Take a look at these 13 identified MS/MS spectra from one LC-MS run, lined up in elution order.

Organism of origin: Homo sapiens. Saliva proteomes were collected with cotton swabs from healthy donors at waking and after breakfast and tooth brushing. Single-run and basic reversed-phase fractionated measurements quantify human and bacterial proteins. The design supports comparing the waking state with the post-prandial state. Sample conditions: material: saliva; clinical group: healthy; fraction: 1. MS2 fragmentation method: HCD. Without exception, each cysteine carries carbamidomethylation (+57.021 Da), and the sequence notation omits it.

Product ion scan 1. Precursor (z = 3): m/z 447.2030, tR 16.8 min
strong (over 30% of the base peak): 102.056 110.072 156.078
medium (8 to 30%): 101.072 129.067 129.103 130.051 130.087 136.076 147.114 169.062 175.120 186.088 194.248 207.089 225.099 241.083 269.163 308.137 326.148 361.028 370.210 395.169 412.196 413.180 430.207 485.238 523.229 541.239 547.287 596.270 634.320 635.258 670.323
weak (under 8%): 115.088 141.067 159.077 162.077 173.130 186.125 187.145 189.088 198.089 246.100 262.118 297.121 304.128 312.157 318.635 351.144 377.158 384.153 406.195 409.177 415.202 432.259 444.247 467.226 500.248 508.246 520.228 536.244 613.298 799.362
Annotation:
- 156.08: y1 +H
- 269.16: y2 +I
- 370.21: y3 +T
- 485.24: y4 +D
- 613.30: y5 +Q
- 670.32: y6 +G
- 799.36: y7 +E
- 225.10: b2 +HS
- 326.15: b3 +T
- 413.18: b4 +S
- 541.24: b5 +Q
- 467.23: y4-H2O
- 596.27: y5-NH3
- 207.09: b2-H2O
- 308.14: b3-H2O
- 395.17: b4-H2O
- 198.09: b4-H2O^2
- 523.23: b5-H2O
- 262.12: b5-H2O^2
- 186.09: int GQ
- 189.09: int ST
- 101.07: imm. Q
- 102.06: imm. E
- 110.07: imm. H
Possible peptides:
- HSTSQEGQDTIH | 99%
Share of listed intensity explained: 62%
Order not fixed by the main ion series: H1-S2

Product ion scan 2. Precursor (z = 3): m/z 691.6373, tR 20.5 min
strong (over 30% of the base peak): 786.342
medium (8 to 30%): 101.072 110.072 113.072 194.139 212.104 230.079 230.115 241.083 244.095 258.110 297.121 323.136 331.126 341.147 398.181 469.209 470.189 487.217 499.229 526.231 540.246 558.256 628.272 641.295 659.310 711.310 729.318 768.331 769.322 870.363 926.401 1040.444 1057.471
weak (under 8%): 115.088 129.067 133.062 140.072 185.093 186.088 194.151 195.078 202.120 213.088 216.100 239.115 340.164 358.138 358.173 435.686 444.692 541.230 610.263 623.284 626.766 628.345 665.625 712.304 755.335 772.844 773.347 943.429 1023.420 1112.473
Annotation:
- 398.18: y4
- 499.23: y5 +T
- 628.27: y6 +E
- 729.32: y7 +T
- 786.34: y8 +G
- 943.43: y9 +R(+0.98)
- 1057.47: y10 +N
- 230.12: b2 +QT
- 358.17: b3 +Q
- 487.22: b4 +E
- 558.26: b5 +A
- 659.31: b6 +T
- 773.35: b7 +N
- 186.09: y2-H2O
- 244.10: y3-NH3
- 610.26: y6-H2O
- 711.31: y7-H2O
- 768.33: y8-H2O
- 769.32: y8-NH3
- 926.40: y9-NH3
- 1040.44: y10-NH3
- 212.10: b2-H2O
- 213.09: b2-NH3
- 340.16: b3-H2O
- 341.15: b3-NH3
- 469.21: b4-H2O
- 470.19: b4-NH3
- 540.25: b5-H2O
- 541.23: b5-NH3
- 641.30: b6-H2O
- 755.34: b7-H2O
- 870.36: b8-H2O
- 1112.47: b10-H2O
- 101.07: a1
- 202.12: a2
- 216.10: int TN
- 230.08: int ND
- 239.12: int TH
- 258.11: int QE
- 331.13: int TND
- 358.14: int NDQ
- 110.07: imm. H
Possible peptides:
- QTQEATNDQNR(+0.98)GTETHGQG | 99%
Share of listed intensity explained: 77%
Order not fixed by the main ion series: Q1-T2, D8-Q9, H16-G19

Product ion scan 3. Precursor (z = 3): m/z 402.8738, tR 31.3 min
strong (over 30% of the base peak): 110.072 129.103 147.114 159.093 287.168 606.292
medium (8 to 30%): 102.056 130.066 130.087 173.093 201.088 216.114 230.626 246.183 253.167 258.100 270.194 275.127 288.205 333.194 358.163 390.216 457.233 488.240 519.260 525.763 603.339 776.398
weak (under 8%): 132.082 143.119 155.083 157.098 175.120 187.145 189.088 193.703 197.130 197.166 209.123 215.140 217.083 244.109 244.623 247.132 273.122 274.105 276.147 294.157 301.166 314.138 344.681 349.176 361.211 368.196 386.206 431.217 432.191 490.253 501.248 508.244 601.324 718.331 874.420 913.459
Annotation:
- 147.11: y1 +K
- 333.19: y2 +W
- 390.22: y3 +G
- 519.26: y4 +E
- 606.29: y5 +S
- 776.40: y7 +GL
- 913.46: y8 +H
- 457.23: y8^2
- 525.76: y9^2 +H
- 157.10: b2 +GV
- 294.16: b3 +H
- 431.22: b4 +H
- 216.11: b4^2
- 488.24: b5 +G
- 244.62: b5^2
- 601.32: b6 +L
- 301.17: b6^2
- 344.68: b7^2 +S
- 874.42: b9 +EG
- 130.09: y1-NH3
- 501.25: y4-H2O
- 276.15: b3-H2O
- 129.10: a2
- 189.09: int SE-CO
- 217.08: int SE
- 244.11: int GW
- 247.13: int HH-CO
- 274.11: int SEG
- 275.13: int HH
- 102.06: imm. E
- 110.07: imm. H
- 159.09: imm. W
Possible peptides:
- GVHHGLSEGWK | 99%
Share of listed intensity explained: 64%
Order not fixed by the main ion series: G1-V2

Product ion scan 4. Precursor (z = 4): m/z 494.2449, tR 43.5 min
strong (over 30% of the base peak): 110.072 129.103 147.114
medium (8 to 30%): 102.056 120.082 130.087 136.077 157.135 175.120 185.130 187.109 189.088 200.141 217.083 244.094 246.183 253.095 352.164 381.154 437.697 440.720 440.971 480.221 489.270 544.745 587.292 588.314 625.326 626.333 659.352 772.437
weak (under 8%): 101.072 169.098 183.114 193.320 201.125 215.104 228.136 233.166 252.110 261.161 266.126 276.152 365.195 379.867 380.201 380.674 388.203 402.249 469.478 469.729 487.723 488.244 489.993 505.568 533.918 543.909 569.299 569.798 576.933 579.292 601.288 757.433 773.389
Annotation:
- 147.11: y1 +K
- 246.18: y2 +V
- 489.27: y4 +NE
- 626.33: y5 +H
- 569.30: y9^2
- 379.87: y9^3
- 587.29: y14^3
- 440.72: y14^4
- 469.48: y15^4 +D
- 215.10: b2 +VD
- 352.16: b3 +H
- 480.22: b4 +Q
- 579.29: b5 +V
- 487.72: b8^2 +EEH
- 544.75: b9^2 +N
- 601.29: b10^2 +I
- 533.92: b13^3 +FHN
- 576.93: b14^3 +E
- 129.10: y1-H2O
- 130.09: y1-NH3
- 187.11: a2
- 489.99: parent-NH3^4
- 200.14: int QV-CO
- 228.14: int QV
- 233.17: int IF-CO
- 244.09: int NE
- 252.11: int HN
- 253.10: int DH
- 261.16: int IF
- 266.13: int HQ
- 365.20: int HQV
- 381.15: int DHQ
- 101.07: imm. Q
- 102.06: imm. E
- 110.07: imm. H
- 120.08: imm. F
- 380.20: y9^3 13C
- 440.97: y14^4 13C
- 469.73: y15^4 13C
- 569.80: y9^2 13C
Possible peptides:
- VDHQVEEHNIFHNEVK | 99%
Share of listed intensity explained: 69%
Order not fixed by the main ion series: none

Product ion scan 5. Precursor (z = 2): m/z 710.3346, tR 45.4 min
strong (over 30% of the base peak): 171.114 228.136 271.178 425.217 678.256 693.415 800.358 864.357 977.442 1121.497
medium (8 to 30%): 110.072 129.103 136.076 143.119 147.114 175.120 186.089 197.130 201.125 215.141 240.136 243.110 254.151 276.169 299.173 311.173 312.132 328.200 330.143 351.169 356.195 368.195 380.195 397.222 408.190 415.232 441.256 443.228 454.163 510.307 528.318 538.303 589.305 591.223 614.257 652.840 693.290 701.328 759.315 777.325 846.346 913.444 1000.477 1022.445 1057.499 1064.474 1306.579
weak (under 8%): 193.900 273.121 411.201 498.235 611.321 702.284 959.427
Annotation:
- 454.16: y5
- 591.22: y6 +H
- 678.26: y7 +S
- 777.33: y8 +V
- 864.36: y9 +S
- 977.44: y10 +I
- 1064.47: y11 +S
- 1121.50: y12 +G
- 1306.58: y15 +GGA
- 171.11: b2 +LG
- 228.14: b3 +G
- 299.17: b4 +A
- 356.20: b5 +G
- 443.23: b6 +S
- 614.26: y7-CH4SO
- 759.32: y8-H2O
- 800.36: y9-CH4SO
- 846.35: y9-H2O
- 913.44: y10-CH4SO
- 959.43: y10-H2O
- 1000.48: y11-CH4SO
- 1057.50: y12-CH4SO
- 425.22: b6-H2O
- 538.30: b7-H2O
- 143.12: a2
- 271.18: a4
- 328.20: a5
- 415.23: a6
- 701.33: parent-H2O^2
- 186.09: int GGA
- 201.13: int SI
- 243.11: int GGAG
- 273.12: int GAGS
- 312.13: int SHS
- 411.20: int SVSH
- 110.07: imm. H
Possible peptides:
- LGGAGSISVSHSGM(+15.99)GS | 99%
Share of listed intensity explained: 71%
Order not fixed by the main ion series: S12-S16

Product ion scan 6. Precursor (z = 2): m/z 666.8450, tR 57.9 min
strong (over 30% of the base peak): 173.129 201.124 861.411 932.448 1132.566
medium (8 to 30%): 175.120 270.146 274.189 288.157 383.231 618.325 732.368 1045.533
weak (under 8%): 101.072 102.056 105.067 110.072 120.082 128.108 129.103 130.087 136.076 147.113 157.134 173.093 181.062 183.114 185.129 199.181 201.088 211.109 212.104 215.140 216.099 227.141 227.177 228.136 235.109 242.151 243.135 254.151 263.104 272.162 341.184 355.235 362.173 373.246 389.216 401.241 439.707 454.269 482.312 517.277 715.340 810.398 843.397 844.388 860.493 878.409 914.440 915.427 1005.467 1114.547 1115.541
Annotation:
- 175.12: y1 +R
- 274.19: y2 +V
- 389.22: y3 +D
- 517.28: y4 +Q
- 618.33: y5 +T
- 732.37: y6 +N
- 861.41: y7 +E
- 932.45: y8 +A
- 1045.53: y9 +L
- 1132.57: y10 +S
- 201.12: b2 +SI
- 288.16: b3 +S
- 401.24: b4 +L
- 715.34: y6-NH3
- 843.40: y7-H2O
- 844.39: y7-NH3
- 914.44: y8-H2O
- 915.43: y8-NH3
- 1114.55: y10-H2O
- 1115.54: y10-NH3
- 183.11: b2-H2O
- 270.15: b3-H2O
- 383.23: b4-H2O
- 454.27: b5-H2O
- 173.13: a2
- 373.25: a4
- 157.13: int LA-CO
- 173.09: int AE-CO
- 185.13: int LA
- 201.09: int AE
- 216.10: int NT
- 254.15: int SLA-H2O
- 272.16: int SLA
- 101.07: imm. Q
- 102.06: imm. E
Possible peptides:
- SISLAENTQDVR | 99%
Share of listed intensity explained: 86%
Order not fixed by the main ion series: S1-I2

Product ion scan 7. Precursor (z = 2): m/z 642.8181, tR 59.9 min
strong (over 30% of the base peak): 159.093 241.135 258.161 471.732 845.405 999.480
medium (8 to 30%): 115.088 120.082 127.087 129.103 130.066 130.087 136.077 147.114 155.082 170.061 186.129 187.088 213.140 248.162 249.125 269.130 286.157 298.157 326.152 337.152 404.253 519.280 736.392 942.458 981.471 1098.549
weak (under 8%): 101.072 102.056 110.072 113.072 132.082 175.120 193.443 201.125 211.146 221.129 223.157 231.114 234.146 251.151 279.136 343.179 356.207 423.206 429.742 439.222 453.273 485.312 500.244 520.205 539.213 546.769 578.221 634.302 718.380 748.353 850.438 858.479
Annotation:
- 147.11: y1 +K
- 248.16: y2 +T
- 404.25: y4 +GV
- 519.28: y5 +N(+0.98)
- 634.30: y6 +D
- 748.35: y7 +N
- 845.41: y8 +P
- 423.21: y8^2
- 942.46: y9 +P
- 471.73: y9^2
- 999.48: y10 +G
- 500.24: y10^2
- 1098.55: y11 +V
- 286.16: b2 +WV
- 343.18: b3 +G
- 129.10: y1-H2O
- 130.09: y1-NH3
- 981.47: y10-H2O
- 258.16: a2
- 127.09: int GP-CO
- 155.08: int GP
- 201.13: int VT
- 539.21: int PPNDN(+0.98)
- 159.09: imm. W
Possible peptides:
- WVGPPNDN(+0.98)GVTK | 99%
Share of listed intensity explained: 62%
Order not fixed by the main ion series: G9-V10

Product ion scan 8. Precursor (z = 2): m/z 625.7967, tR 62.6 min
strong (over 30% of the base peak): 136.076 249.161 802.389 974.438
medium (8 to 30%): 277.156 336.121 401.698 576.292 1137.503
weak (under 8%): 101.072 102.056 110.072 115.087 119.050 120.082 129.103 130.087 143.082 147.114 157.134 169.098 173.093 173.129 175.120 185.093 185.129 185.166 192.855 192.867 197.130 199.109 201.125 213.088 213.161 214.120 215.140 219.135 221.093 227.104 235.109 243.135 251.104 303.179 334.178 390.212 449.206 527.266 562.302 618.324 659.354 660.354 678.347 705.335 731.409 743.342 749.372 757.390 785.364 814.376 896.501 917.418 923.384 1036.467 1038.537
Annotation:
- 175.12: y1 +R
- 303.18: y2 +Q
- 390.21: y3 +S
- 576.29: y4 +W
- 705.34: y5 +E
- 802.39: y6 +P
- 401.70: y6^2
- 917.42: y7 +D
- 974.44: y8 +G
- 1137.50: y9 +Y
- 277.16: b2 +LY
- 334.18: b3 +G
- 449.21: b4 +D
- 785.36: y6-NH3
- 249.16: a2
- 185.09: int DP-CO
- 199.11: int PE-CO
- 213.09: int DP
- 221.09: int YG
- 227.10: int PE
- 336.12: int YGD
- 101.07: imm. Q
- 102.06: imm. E
- 136.08: imm. Y
Possible peptides:
- LYGDPEWSQR | 99%
Share of listed intensity explained: 82%
Order not fixed by the main ion series: none

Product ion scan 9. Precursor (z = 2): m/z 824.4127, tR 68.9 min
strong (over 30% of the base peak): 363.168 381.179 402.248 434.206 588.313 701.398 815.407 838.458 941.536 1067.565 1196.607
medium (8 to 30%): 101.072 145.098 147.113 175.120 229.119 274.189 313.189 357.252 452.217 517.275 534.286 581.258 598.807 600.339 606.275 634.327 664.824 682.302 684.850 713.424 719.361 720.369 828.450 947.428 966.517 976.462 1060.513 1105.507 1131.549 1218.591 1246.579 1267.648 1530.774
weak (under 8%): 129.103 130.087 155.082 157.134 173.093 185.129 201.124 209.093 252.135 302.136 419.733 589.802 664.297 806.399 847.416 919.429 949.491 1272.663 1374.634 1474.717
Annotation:
- 175.12: y1 +R
- 274.19: y2 +V
- 402.25: y3 +Q
- 517.28: y4 +D
- 588.31: y5 +A
- 701.40: y6 +I
- 838.46: y7 +H
- 419.73: y7^2
- 966.52: y8 +Q
- 1067.57: y9 +T
- 534.29: y9^2
- 1196.61: y10 +E
- 598.81: y10^2
- 1267.65: y11 +A
- 634.33: y11^2
- 684.85: y12^2 +T
- 720.37: y13^2 +A
- 209.09: b2 +(-17.03)-QP
- 381.18: b4 +AT
- 452.22: b5 +A
- 581.26: b6 +E
- 682.30: b7 +T
- 947.43: b9 +QH
- 1060.51: b10 +I
- 1131.55: b11 +A
- 1246.58: b12 +D
- 1374.63: b13 +Q
- 949.49: y8-NH3
- 589.80: y10-H2O^2
- 363.17: b4-H2O
- 434.21: b5-H2O
- 664.30: b7-H2O
- 252.14: a3
- 919.43: a9
- 815.41: parent-H2O^2
- 145.10: int AT-CO
- 155.08: int AT-H2O
- 157.13: int IA-CO
- 173.09: int AT
- 185.13: int IA
- 302.14: int TAE
- 101.07: imm. Q
Possible peptides:
- (-17.03)-QPATAETQHIADQVR | 99%
Share of listed intensity explained: 72%
Order not fixed by the main ion series: Q1-P2

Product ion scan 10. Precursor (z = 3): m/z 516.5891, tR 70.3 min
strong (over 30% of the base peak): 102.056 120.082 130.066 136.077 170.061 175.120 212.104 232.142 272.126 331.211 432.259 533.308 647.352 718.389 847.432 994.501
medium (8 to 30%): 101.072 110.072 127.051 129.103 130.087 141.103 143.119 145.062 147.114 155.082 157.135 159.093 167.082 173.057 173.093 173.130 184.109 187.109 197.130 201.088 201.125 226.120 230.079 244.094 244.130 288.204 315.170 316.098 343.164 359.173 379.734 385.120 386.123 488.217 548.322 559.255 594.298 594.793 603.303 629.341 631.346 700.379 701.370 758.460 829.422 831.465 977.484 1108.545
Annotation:
- 175.12: y1 +R
- 232.14: y2 +G
- 331.21: y3 +V
- 432.26: y4 +T
- 533.31: y5 +T
- 647.35: y6 +N
- 718.39: y7 +A
- 847.43: y8 +E
- 994.50: y9 +F
- 1108.55: y10 +N
- 603.30: y11^2 +P
- 173.06: b2 +GD
- 272.13: b3 +V
- 343.16: b4 +A
- 629.34: y6-H2O
- 315.17: y6-H2O^2
- 700.38: y7-H2O
- 829.42: y8-H2O
- 977.48: y9-NH3
- 594.30: y11-H2O^2
- 594.79: y11-NH3^2
- 145.06: a2
- 244.13: a3
- 173.09: int EA-CO
- 173.13: int TV-CO
- 184.11: int PN-CO
- 201.09: int EA
- 201.13: int TV
- 212.10: int PN
- 359.17: int PNF
- 488.22: int PNFE
- 559.26: int PNFEA
- 102.06: imm. E
- 120.08: imm. F
Possible peptides:
- GDVAPNFEANTTVGR | 99%
Share of listed intensity explained: 64%
Order not fixed by the main ion series: G1-D2

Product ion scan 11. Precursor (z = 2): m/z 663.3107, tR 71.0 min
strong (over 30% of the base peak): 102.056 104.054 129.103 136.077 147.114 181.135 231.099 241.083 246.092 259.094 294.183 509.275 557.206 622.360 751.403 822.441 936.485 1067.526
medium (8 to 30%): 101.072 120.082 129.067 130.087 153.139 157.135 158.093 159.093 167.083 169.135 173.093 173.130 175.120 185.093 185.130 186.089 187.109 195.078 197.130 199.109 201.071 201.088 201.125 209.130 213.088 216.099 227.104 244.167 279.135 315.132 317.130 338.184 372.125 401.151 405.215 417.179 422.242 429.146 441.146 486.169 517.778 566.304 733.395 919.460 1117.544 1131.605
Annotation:
- 147.11: y1 +K
- 294.18: y2 +F
- 422.24: y3 +Q
- 509.28: y4 +S
- 622.36: y5 +I
- 751.40: y6 +E
- 822.44: y7 +A
- 936.49: y8 +N
- 1067.53: y9 +M
- 259.09: b2 +EE
- 129.10: y1-H2O
- 130.09: y1-NH3
- 405.22: y3-NH3
- 733.40: y6-H2O
- 919.46: y8-NH3
- 241.08: b2-H2O
- 372.13: b3-H2O
- 486.17: b4-H2O
- 557.21: b5-H2O
- 102.06: a1
- 231.10: a2
- 158.09: int NA-CO
- 173.09: int AE-CO
- 173.13: int IS-CO
- 186.09: int NA
- 201.09: int AE
- 201.13: int IS
- 216.10: int SQ
- 246.09: int MN
- 315.13: int NAE
- 317.13: int MNA
- 101.07: imm. Q
- 104.05: imm. M
- 120.08: imm. F
Possible peptides:
- EEMNAEISQFK | 99%
Share of listed intensity explained: 71%
Order not fixed by the main ion series: none

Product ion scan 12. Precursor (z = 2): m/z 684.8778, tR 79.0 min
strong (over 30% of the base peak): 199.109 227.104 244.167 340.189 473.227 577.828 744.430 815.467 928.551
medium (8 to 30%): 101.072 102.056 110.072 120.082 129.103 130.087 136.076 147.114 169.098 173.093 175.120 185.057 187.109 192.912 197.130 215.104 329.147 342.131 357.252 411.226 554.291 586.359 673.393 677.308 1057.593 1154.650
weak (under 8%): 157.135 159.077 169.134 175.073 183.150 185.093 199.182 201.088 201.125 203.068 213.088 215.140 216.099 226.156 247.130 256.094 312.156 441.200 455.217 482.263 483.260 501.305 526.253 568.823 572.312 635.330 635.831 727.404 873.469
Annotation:
- 147.11: y1 +K
- 244.17: y2 +P
- 357.25: y3 +L
- 586.36: y6 +GAT
- 673.39: y7 +S
- 744.43: y8 +A
- 815.47: y9 +A
- 928.55: y10 +L
- 1057.59: y11 +E
- 1154.65: y12 +P
- 577.83: y12^2
- 215.10: b2 +VD
- 312.16: b3 +P
- 441.20: b4 +E
- 554.29: b5 +L
- 129.10: y1-H2O
- 130.09: y1-NH3
- 226.16: y2-H2O
- 727.40: y8-NH3
- 568.82: y12-H2O^2
- 187.11: a2
- 216.10: int ASG
- 340.19: int PEL
- 342.13: int DPE
- 411.23: int PELA
- 455.22: int DPEL
- 482.26: int PELAA
- 102.06: imm. E
Possible peptides:
- VDPELAASGATLPK | 99%
Share of listed intensity explained: 52%
Order not fixed by the main ion series: V1-D2, G9-T11

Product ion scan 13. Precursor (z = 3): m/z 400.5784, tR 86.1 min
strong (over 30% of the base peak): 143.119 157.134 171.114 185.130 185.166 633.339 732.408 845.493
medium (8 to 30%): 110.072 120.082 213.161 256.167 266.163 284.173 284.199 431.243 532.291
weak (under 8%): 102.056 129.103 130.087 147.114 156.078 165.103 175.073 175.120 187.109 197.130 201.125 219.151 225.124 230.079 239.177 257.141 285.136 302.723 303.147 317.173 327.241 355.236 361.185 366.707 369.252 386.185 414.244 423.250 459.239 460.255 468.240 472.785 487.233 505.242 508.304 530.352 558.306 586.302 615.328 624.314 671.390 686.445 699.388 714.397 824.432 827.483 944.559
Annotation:
- 147.11: y1 +K
- 284.17: y2 +H
- 431.24: y3 +F
- 532.29: y4 +T
- 633.34: y5 +T
- 317.17: y5^2
- 732.41: y6 +V
- 366.71: y6^2
- 845.49: y7 +L
- 423.25: y7^2
- 944.56: y8 +V
- 472.79: y8^2
- 508.30: y9^2 +A
- 185.13: b2 +AL
- 256.17: b3 +A
- 355.24: b4 +V
- 129.10: y1-H2O
- 130.09: y1-NH3
- 266.16: y2-H2O
- 615.33: y5-H2O
- 714.40: y6-H2O
- 827.48: y7-H2O
- 414.24: y7-H2O^2
- 157.13: a2
- 327.24: a4
- 143.12: int AV-CO
- 171.11: int AV
- 185.17: int VL-CO
- 201.13: int VT
- 213.16: int VL
- 257.14: int FH-CO
- 284.20: int LAV
- 285.14: int FH
- 386.19: int TFH
- 487.23: int TTFH
- 110.07: imm. H
- 120.08: imm. F
Possible peptides:
- ALAVLVTTFHK | 99%
Share of listed intensity explained: 89%
Order not fixed by the main ion series: A1-L2